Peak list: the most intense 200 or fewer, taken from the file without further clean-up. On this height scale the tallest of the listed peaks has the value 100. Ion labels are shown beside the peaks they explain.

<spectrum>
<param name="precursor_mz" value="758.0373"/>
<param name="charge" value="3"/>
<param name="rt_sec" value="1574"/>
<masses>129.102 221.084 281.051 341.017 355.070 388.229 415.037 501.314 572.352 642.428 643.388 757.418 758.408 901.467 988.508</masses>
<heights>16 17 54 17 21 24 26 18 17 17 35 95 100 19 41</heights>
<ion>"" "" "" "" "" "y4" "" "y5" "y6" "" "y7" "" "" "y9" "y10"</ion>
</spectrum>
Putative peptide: GAQNGC(cam)ILAGDNISEEAAIAAAR, probability 0.90
Modifications: carbamidomethylation on C6
Molecular formula: C92H154N30O35S
Matched intensity: 30%
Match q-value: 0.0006
Neutral mass: 2271.090 Da
Order not shown by the fragments: G1-I13, A20-R23

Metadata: Sample details: material: biological traces on historical clothing; extract: SDS-PAGE single band, trypsin digest. enzyme=trypsin. These spectra were measured on Orbitrap Astral.